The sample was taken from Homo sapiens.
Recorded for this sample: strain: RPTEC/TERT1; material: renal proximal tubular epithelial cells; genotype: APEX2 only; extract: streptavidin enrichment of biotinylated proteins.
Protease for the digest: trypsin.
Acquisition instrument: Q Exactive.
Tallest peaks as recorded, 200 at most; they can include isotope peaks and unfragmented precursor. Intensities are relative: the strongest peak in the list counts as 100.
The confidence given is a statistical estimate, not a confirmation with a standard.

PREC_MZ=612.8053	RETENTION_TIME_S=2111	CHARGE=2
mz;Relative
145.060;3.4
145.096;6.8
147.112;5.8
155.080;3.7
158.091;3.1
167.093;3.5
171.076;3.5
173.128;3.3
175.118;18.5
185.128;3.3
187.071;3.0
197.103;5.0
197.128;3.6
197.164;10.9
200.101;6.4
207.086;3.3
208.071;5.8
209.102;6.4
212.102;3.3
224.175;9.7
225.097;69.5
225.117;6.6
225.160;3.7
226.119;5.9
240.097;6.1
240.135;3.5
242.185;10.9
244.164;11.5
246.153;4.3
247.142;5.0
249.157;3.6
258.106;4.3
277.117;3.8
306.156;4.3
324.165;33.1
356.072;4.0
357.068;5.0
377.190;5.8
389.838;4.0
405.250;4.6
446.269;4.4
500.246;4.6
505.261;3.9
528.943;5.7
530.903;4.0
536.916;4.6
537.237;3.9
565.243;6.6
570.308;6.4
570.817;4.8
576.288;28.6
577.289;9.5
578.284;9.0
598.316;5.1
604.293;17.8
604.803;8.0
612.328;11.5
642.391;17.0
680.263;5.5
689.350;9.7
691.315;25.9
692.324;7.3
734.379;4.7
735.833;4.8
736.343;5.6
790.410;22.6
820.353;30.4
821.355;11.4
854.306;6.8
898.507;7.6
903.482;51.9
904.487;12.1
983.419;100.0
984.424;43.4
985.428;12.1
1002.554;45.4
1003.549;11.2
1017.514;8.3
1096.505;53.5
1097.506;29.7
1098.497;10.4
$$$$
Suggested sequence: KLYEDAQMAR
Chance of being right: 99%
Modified residues: none
Molecular formula: C52H85N15O17S
Error: -0.7 ppm
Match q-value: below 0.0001
Residues the ladder does not order: A6-Q7
Annotated peaks:
158.09  y1-NH3+
175.12  y1+
224.18  b2-H2O+
225.16  b2-NH3+
242.19  b2+
246.15  y2+
377.19  y3+
405.25  b3+
576.29  y5+
577.29  y5+ 13C
604.29  parent-NH3++
691.32  y6+
692.32  y6+ 13C
820.35  y7+
821.36  y7+ 13C
983.42  y8+
984.42  y8+ 13C
985.43  y8+ 13C2
1096.51  y9+
1097.51  y9+ 13C